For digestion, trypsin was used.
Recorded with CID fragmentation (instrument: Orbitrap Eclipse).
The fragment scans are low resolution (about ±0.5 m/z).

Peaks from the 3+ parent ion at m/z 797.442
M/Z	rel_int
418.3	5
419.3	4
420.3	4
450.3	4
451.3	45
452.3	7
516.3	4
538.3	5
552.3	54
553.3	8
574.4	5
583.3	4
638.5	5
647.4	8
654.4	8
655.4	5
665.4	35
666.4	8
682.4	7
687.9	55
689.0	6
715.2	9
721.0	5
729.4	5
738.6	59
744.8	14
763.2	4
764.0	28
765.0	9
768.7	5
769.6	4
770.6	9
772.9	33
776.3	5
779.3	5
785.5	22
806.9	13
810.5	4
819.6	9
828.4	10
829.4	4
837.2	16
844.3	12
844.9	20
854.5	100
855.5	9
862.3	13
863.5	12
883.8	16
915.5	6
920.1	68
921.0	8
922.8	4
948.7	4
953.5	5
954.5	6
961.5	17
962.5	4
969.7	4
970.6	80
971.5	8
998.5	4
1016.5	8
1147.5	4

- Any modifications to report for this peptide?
  Yes, it has a TMTpro tag on the N-terminus and a TMTpro tag on K16.

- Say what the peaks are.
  {"451.3": "y1", "552.3": "y2", "665.4": "y3", "828.4": "y4", "915.5": "y5", "1016.5": "y6", "715.2": "y10^2", "961.5": "b6", "1147.5": "b8", "574.4": "b8^2", "687.9": "b10^2", "738.6": "b11^2", "863.5": "b13^2", "920.1": "b14^2", "970.6": "b15^2", "647.4": "y3-H2O", "810.5": "y4-H2O", "998.5": "y6-H2O", "772.9": "b12-H2O^2", "854.5": "b13-H2O^2", "452.3": "y1+i", "553.3": "y2+i", "666.4": "y3+i", "829.4": "y4+i", "962.5": "b6+i"}

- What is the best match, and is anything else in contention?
  * (tmtpro)-MTPEVVGEQVTSYLTK(tmtpro)	0.99

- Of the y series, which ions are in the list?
  y1, y2, y3, y4, y5, y6 and y10.

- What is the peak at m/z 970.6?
  m/z 970.6 is b15^2: the first 15 residues (MTPEVVGEQVTSYLT), charge 2+.

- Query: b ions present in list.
  b6, b8, b10, b11, b13, b14 and b15.